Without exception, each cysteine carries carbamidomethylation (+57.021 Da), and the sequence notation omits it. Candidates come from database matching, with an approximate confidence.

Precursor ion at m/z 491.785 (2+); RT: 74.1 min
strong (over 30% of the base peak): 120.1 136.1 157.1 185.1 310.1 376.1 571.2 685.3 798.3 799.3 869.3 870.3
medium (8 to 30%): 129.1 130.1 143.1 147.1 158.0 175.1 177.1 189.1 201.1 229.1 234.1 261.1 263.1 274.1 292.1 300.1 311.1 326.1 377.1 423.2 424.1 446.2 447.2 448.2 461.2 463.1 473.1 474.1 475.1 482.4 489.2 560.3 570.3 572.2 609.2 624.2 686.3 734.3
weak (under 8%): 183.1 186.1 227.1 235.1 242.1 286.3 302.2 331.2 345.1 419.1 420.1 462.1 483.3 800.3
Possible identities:
#1 LALDFLYK: very strong, 99%
Mods: none; Formula: C49H75N9O12; Bond coverage: 7 of 7; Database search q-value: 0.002; Neutral mass: 981.555 Da; Order not fixed by the main ion series: none
Annotation:
147.1: y1
310.1: y2
423.2: y3
570.3: y4
685.3: y5
798.3: y6
869.3: y7
185.1: b2
560.3: b5
129.1: y1-18
292.1: y2-18
157.1: a2
120.1: immonium F
136.1: immonium Y
686.3: y5+i
799.3: y6+i
870.3: y7+i

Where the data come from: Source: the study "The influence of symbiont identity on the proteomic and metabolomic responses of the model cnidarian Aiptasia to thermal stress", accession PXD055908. The sample under study is from Exaiptasia diaphana. Proteins were subjected to digestion with trypsin. These are HCD spectra acquired on Orbitrap Fusion Lumos. Fragments were measured at unit resolution, so match them within 0.5 m/z.